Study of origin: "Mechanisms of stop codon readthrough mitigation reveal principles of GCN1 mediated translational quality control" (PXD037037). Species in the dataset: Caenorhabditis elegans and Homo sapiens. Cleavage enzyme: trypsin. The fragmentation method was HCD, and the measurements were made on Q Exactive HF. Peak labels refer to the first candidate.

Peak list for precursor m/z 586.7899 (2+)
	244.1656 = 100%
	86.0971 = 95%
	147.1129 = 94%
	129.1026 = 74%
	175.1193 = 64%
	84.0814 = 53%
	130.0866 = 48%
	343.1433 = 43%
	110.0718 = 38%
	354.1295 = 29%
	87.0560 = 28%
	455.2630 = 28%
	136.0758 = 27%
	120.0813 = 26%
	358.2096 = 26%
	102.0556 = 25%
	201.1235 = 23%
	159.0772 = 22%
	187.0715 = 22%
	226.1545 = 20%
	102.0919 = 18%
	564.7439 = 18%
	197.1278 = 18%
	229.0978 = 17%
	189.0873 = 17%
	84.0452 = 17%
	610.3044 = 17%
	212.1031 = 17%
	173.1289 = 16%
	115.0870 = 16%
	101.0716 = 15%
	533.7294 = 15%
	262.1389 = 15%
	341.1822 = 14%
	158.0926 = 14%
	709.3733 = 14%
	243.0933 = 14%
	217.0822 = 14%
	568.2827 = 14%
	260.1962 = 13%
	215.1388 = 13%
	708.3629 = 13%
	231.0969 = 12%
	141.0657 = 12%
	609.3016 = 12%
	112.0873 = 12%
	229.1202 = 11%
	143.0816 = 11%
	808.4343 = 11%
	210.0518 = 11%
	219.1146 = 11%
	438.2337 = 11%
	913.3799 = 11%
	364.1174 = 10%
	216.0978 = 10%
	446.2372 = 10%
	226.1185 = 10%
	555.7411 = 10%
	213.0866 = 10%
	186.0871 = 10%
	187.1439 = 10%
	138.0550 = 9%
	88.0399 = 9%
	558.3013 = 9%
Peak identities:
147.1129  y1 +K
260.1962  y2 +L
187.0715  b2 +GE
913.3799  b9
129.1026  y1-H2O
130.0866  y1-NH3
159.0772  a2
84.0452  E-H2O immonium
84.0814  K-NH3 immonium
86.0971  L/I immonium
87.0560  N immonium
88.0399  D immonium
102.0556  E immonium
110.0718  H immonium
120.0813  F immonium
Candidate: GENADHFAALK
Confidence: very likely, 90%
PTMs: none
Monoisotopic mass: 1171.5622 Da
Precursor mass error: +2.6 ppm
Explained intensity: 40%
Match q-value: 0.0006
Organism: Caenorhabditis elegans
Measured neutral mass: 1171.565 Da